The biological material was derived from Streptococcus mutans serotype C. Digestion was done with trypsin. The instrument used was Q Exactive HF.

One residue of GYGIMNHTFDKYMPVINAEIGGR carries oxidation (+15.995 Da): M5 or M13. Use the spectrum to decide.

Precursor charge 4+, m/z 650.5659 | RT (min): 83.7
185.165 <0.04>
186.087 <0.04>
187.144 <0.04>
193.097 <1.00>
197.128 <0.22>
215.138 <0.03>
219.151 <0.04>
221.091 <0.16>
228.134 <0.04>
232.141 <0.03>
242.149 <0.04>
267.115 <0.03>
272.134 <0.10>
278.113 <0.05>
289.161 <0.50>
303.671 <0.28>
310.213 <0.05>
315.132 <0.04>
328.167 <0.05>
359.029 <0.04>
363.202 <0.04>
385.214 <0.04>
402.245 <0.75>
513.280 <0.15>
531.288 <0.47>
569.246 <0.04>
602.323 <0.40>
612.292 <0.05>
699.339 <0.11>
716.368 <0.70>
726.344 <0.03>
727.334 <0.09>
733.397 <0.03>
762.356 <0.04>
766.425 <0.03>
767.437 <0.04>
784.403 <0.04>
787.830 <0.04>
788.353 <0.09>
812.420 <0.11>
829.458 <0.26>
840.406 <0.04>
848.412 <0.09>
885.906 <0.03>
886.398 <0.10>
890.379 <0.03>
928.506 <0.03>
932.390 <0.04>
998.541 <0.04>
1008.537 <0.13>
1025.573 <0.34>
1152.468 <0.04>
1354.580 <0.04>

There is a fit between b8 at 890.379 and b10 at 1152.468 and M5, and none between b8 at 890.379 and b10 at 1152.468 and M13. The site of modification is M5; the peptide is GYGIM[Oxidation]NHTFDKYMPVINAEIGGR.

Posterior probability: 98%
What each peak is: 186.09: internal-NA | 193.10: a2 | 197.13: internal-PV | 221.09: b2 | 228.13: internal-IN | 232.14: y2 | 272.13: y3-NH3 | 278.11: b3 | 289.16: y3 | 310.21: internal-PVI | 315.13: internal-NAE | 328.17: internal-MPV | 385.21: y4-NH3 | 402.25: y4 | 513.28: y5-H2O | 531.29: y5 | 602.32: y6 | 699.34: y7-NH3 | 716.37: y7 | 787.83: b13++ | 812.42: y8-NH3 | 829.46: y8 | 885.91: b15++ | 890.38: b8 | 928.51: y9 | 1008.54: y10-NH3 | 1025.57: y10 | 1152.47: b10